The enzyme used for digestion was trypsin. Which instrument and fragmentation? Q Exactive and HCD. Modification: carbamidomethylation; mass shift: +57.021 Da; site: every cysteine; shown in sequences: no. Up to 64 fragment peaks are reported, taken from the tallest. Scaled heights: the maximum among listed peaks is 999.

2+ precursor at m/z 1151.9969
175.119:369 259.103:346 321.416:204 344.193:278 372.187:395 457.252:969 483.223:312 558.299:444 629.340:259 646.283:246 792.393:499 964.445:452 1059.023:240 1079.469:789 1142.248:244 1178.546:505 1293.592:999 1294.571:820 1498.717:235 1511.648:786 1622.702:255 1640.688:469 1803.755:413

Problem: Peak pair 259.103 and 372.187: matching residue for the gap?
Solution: Difference 113.084, in line with leucine or isoleucine (L/I) (residue mass 113.084).

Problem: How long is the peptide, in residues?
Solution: Number of residues: 21.

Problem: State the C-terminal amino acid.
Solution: Arginine, symbol R.

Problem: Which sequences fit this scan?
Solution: GSNLQYESMDVDGDYATGPQR (confident)

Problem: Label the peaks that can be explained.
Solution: y12 (1293.592), y4 (457.252), y10 (1079.469), y14 (1511.648), y11 (1178.546), y7 (792.393), y15 (1640.688), y9 (964.445), y5 (558.299), y16 (1803.755), b4 (372.187), y1 (175.119), b3 (259.103), b5-NH3 (483.223), a4 (344.193), y6 (629.340), y15-H2O (1622.702), b6-NH3 (646.283)